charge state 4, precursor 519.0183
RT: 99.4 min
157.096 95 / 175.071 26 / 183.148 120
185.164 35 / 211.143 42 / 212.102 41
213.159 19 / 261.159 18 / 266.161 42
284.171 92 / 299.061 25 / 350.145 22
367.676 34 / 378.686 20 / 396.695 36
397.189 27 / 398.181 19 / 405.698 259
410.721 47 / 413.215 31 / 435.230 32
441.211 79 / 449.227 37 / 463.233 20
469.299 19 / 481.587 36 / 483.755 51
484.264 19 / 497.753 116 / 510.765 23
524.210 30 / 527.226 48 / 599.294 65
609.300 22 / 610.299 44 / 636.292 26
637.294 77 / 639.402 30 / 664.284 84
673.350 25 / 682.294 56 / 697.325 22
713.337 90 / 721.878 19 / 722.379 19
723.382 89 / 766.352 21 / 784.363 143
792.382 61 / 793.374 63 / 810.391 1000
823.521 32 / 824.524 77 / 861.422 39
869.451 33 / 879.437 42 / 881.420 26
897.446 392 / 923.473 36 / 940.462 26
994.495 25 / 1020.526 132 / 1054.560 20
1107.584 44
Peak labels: nothing assigned
Candidates, best first: unassigned

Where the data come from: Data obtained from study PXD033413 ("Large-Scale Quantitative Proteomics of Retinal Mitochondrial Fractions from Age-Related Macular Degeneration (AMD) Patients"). The sample material stems from Homo sapiens. The sample: material: retinal pigment epithelium, organelle-enriched fraction; clinical group: early AMD (Minnesota Grading System stage 2). Digestion of the proteins employed trypsin. Spectra were acquired on Orbitrap Fusion Lumos.